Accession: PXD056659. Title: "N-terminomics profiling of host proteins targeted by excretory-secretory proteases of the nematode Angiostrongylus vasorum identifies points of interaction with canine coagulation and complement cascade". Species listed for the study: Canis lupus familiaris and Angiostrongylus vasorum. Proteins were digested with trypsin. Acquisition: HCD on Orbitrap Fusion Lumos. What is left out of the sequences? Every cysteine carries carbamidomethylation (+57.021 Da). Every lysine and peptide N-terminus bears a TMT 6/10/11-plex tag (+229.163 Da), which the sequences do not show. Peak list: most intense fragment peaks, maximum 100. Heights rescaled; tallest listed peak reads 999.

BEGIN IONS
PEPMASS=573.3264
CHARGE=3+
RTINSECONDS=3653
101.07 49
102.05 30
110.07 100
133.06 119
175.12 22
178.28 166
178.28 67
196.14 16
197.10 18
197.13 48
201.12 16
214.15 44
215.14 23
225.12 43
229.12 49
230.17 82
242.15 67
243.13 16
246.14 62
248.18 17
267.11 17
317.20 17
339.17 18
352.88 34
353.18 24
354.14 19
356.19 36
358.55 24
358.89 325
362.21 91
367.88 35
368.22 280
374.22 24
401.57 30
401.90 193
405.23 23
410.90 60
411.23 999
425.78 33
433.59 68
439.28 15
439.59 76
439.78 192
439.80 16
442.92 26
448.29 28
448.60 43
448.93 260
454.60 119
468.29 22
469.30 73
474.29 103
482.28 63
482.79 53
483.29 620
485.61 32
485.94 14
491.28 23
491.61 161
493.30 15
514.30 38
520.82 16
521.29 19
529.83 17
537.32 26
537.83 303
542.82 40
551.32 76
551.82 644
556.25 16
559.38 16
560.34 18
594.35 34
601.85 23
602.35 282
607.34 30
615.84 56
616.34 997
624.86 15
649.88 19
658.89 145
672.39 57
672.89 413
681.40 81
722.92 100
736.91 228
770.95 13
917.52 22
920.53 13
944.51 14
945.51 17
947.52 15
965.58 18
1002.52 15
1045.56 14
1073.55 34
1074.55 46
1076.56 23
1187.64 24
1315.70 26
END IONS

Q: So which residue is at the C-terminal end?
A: Asparagine, i.e. N.

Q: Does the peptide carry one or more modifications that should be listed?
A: No, there is none to report.

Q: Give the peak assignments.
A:
133.06 → y1
246.14 → y2
317.20 → b1
374.22 → b2
521.29 → b3
439.78 → b4²⁺
965.58 → b5
483.29 → b5²⁺
551.82 → b6²⁺
616.34 → b7²⁺
672.89 → b8²⁺
736.91 → b9²⁺
229.12 → y2-NH3
356.19 → y3-H2O
474.29 → b5-H2O²⁺
542.82 → b6-H2O²⁺
607.34 → b7-H2O²⁺
493.30 → a3
354.14 → int. SHE
101.07 → immonium Q
102.05 → immonium E
110.07 → immonium H
230.17 → cleaved tag

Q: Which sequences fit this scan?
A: SGFKSHELQLN, probability 0.99

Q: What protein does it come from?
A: C4a anaphylatoxin (LOC481722, A0A8P0PB17, Canis lupus), residues 1491 to 1501 (not unique: other genes encoding it, 1).

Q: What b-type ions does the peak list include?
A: b1, b2, b3, b4, b5, b6, b7, b8 and b9.

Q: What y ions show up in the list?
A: y1 and y2.

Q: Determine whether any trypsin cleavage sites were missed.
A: Number missed: 1, directly after K4.